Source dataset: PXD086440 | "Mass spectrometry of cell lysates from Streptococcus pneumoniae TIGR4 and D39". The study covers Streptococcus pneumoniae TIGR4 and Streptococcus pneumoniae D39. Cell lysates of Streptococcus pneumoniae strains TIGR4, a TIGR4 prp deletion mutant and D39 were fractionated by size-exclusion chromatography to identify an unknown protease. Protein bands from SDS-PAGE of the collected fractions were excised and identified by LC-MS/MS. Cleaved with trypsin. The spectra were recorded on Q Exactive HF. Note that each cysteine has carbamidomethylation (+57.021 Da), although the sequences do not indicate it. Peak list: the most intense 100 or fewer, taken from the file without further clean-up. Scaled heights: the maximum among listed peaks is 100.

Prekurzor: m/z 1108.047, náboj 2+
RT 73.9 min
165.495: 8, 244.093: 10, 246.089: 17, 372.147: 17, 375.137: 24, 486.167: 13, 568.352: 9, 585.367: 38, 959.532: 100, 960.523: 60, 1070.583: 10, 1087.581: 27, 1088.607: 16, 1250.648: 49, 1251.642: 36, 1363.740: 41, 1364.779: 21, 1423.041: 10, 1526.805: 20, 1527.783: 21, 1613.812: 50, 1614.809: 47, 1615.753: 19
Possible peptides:
1. MNEQVSYLYQPYNPSILR - firm, 99%
PTMs: none
Elemental formula: C100H151N25O30S
Monoisotopic mass: 2214.0779 Da
Bonds covered: 9 of 17
Measured neutral mass: 2214.079 Da
Order taken from the database: M1-N2, Q4-V5, P11-N13, P14-R18
Ions assigned: int. NE at 244.09, b2 at 246.09, int. NEQ at 372.15, b3 at 375.14, b4-NH3 at 486.17, y5-NH3 at 568.35, y5 at 585.37, y8 at 959.53, y9-NH3 at 1070.58, y9 at 1087.58, y10 at 1250.65, y10 13C at 1251.64, y11 at 1363.74, y12 at 1526.81, y13 at 1613.81, y13 13C at 1614.81